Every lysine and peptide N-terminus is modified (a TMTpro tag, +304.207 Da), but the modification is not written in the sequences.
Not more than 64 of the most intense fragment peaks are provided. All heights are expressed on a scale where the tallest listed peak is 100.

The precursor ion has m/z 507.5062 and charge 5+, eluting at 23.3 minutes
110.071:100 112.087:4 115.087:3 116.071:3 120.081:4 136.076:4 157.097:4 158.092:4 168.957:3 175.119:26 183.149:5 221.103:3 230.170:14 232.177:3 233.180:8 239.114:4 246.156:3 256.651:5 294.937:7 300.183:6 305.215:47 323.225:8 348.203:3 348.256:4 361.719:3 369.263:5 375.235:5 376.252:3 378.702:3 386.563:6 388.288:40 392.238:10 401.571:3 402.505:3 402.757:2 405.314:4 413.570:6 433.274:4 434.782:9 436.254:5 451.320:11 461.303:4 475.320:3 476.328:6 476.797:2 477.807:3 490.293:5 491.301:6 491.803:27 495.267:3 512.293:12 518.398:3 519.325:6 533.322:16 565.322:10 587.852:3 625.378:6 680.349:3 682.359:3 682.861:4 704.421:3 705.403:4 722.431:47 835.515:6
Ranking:
1. KMNM[Oxidation]HKIPLHTVR | 0.98
Theoretical neutral mass: 2532.4967 Da
Mass error: -0.8 ppm
Matched intensity: 57%
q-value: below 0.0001
Source protein: Double-strand break repair protein MRE11 (MRE11, P49959)
Protein positions: 293-305
Neutral mass: 2532.495 Da
Order taken from the database: H5-K6, T11-V12
Peak assignments:
immonium H: 110.071
immonium R-NH3: 112.087
y1-NH3: 158.092
y1: 175.119
HT-H2O internal: 221.103
HT internal: 239.114
y4^2+: 256.651
intact tag: 305.215
PLH internal: 348.203
y6^2+: 361.719
b1^2+: 369.263
y3: 375.235
b2^2+: 434.782
b3^2+: 491.803
y4-NH3: 495.267
y4: 512.293
b4^2+: 565.322
y5: 625.378
y6-H2O: 704.421
y6-NH3: 705.403
y6: 722.431
y7: 835.515

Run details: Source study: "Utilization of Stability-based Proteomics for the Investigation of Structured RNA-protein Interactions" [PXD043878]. Species of origin: Homo sapiens. Recorded for this sample: strain: LNCaP; material: nuclear lysate. The protein sample was treated with trypsin for digestion. Precursors were fragmented using HCD; instrument: Orbitrap Exploris 480.